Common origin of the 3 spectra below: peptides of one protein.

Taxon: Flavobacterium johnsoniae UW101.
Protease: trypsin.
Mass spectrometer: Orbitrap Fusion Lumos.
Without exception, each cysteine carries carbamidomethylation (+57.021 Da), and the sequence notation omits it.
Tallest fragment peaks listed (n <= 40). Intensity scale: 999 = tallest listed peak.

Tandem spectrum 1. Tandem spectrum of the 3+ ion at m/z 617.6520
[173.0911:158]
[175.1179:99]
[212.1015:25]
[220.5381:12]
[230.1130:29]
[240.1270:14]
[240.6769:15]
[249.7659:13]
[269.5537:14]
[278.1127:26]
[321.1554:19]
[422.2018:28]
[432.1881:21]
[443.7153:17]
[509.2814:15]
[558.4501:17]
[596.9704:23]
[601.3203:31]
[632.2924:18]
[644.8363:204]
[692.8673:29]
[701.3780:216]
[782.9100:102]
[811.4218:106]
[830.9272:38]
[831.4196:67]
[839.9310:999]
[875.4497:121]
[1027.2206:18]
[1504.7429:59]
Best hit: TAGGYISNASRNENIKR
How sure: very strong
Annotated peaks: b2 = 173.0911, y1 = 175.1179, b3-18 = 212.1015, b3 = 230.1130, GGY internal = 278.1127, b5-18 = 432.1881, y10^2 = 601.3203, y11^2 = 644.8363, y12-17^2 = 692.8673, y12^2 = 701.3780, y13^2 = 782.9100, y14^2 = 811.4218, y15-18^2 = 830.9272, y15-17^2 = 831.4196, y15^2 = 839.9310, y16^2 = 875.4497

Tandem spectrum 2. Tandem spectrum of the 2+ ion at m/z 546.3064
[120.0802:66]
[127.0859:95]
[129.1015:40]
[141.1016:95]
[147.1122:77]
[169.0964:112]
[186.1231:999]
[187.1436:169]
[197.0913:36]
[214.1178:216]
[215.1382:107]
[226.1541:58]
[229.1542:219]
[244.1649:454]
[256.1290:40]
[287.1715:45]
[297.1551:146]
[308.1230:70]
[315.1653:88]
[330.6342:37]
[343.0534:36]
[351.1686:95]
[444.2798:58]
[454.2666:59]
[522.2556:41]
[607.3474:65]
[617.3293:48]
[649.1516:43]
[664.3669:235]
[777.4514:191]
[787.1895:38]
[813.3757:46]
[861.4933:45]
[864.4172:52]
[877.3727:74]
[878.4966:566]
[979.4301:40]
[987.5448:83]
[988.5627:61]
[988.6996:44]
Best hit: NVTLGYSLPK
How sure: very strong
Annotated peaks: y1-18 = 129.1015, y1 = 147.1122, a2 = 186.1231, TL-28 internal = 187.1436, b2-17 = 197.0913, b2 = 214.1178, TL internal = 215.1382, y2-18 = 226.1541, y2 = 244.1649, a3 = 287.1715, b3-18 = 297.1551, GYS internal = 308.1230, b3 = 315.1653, y4 = 444.2798, y5 = 607.3474, y6 = 664.3669, y7 = 777.4514, y8 = 878.4966

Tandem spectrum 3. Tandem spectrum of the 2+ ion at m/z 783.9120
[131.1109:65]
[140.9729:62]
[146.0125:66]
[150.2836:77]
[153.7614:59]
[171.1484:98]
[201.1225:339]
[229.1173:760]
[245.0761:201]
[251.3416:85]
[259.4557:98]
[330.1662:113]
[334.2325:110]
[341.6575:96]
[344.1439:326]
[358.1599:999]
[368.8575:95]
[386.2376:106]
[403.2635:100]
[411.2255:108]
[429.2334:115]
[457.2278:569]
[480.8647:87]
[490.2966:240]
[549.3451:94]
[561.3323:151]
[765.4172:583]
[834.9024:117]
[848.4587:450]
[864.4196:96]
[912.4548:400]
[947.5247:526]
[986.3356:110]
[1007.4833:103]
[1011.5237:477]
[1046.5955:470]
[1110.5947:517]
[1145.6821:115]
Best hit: LDEVVVM[Oxidation]GFASQKK
How sure: very strong
Annotated peaks: a2 = 201.1225, b2 = 229.1173, DE internal = 245.0761, a3 = 330.1662, DEV internal = 344.1439, b3 = 358.1599, y3-17 = 386.2376, y3 = 403.2635, a4 = 429.2334, b4 = 457.2278, y4 = 490.2966, y5 = 561.3323, y7 = 765.4172, y8-64 = 848.4587, y8 = 912.4548, y9-64 = 947.5247, y9 = 1011.5237, y10-64 = 1046.5955, y10 = 1110.5947

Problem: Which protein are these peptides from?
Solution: SusC-like TonB-dependent receptor (Fjoh_4814, A5FAF5).

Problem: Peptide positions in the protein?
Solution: LDEVVVMGFASQKK (100-113), TAGGYISNASRNENIKR (448-464), NVTLGYSLPK (1027-1036).

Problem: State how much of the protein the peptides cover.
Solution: 41 of 1095 residues (4%).